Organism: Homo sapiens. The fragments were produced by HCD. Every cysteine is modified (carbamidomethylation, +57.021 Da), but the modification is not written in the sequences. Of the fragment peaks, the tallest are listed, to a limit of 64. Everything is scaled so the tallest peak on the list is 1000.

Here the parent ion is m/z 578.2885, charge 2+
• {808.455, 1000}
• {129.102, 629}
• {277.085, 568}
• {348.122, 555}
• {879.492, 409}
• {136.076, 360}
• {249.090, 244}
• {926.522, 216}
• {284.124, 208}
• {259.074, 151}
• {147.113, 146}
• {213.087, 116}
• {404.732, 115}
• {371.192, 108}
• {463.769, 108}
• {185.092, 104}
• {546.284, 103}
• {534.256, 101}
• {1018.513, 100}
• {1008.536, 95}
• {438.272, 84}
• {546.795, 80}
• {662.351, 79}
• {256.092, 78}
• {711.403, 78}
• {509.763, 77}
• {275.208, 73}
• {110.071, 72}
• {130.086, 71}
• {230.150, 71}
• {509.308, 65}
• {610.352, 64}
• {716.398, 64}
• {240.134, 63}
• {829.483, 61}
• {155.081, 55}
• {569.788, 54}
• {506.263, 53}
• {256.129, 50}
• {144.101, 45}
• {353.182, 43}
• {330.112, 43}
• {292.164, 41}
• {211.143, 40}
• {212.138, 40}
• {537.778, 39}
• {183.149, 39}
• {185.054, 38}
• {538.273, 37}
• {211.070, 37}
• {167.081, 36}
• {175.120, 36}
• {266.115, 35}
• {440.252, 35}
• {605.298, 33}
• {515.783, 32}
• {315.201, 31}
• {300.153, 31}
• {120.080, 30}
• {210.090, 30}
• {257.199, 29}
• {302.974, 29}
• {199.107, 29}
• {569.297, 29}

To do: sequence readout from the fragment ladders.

For precursor m/z 578.2885 and charge 2+: neutral mass 1154.562 Da.

In the y series, reading runs from the C-terminus and begins at water plus a proton (19.018):
y1 147.113: +128.095 = K
y2 275.208: +128.095 = K
y3 438.272: +163.064 = Y
y4 509.308: +71.036 = A
y5 610.352: +101.044 = T
y6 711.403: +101.051 = T
y7 808.455: +97.052 = P
y8 879.492: +71.037 = A
y9 1008.536: +129.044 = E
From the last y ion to the whole peptide (MH+): 147.03 = M(+15.99)

b-ion series, N-terminus onward, starting at 1.007 (a proton):
b2 277.085: +276.078 = a gap that could be E + M(+15.99)
b3 348.122: +71.037 = A

Match: M(ox)EAPTTAYKK, calculated mass 1154.564 Da.

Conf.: 0.99
What each peak is: 129.102 = y1-H2O, 130.086 = y1-NH3, 136.076 = imm Y, 147.113 = y1, 199.107 = int PT, 213.087 = b2-CH4SO, 249.090 = a2, 257.199 = y2-H2O, 259.074 = b2-H2O, 275.208 = y2, 277.085 = b2, 284.124 = b3-CH4SO, 292.164 = int YK, 300.153 = int PTT, 330.112 = b3-H2O, 348.122 = b3, 371.192 = int APTT, 404.732 = y7^2, 438.272 = y3, 440.252 = y8^2, 509.308 = y4, 534.256 = int PTTAY, 610.352 = y5, 662.351 = int PTTAYK, 711.403 = y6, 808.455 = y7, 879.492 = y8, 1008.536 = y9